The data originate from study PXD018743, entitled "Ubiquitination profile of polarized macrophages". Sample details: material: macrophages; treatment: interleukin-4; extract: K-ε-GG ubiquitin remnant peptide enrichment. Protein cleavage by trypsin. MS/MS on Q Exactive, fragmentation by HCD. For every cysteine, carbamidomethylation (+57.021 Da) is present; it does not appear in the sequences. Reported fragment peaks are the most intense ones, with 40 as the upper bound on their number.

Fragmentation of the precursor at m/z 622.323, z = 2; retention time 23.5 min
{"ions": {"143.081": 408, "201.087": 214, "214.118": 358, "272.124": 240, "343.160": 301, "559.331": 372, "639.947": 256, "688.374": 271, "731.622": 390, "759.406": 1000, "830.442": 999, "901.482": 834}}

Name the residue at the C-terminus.
Arginine, written R.

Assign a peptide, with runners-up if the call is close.
AAAEAAAEAK(+114.04)AR, 99%

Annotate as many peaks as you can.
[(559.33, "y4"), (688.37, "y5"), (759.41, "y6"), (830.44, "y7"), (901.48, "y8"), (143.08, "b2"), (214.12, "b3"), (343.16, "b4"), (201.09, "internal AE"), (272.12, "internal AAE")]

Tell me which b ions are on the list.
b2, b3 and b4.

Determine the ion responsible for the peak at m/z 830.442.
The peak at m/z 830.442 belongs to y7, i.e. the last 7 residues (AAEAKAR), charge 1+.

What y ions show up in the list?
y4, y5, y6, y7 and y8.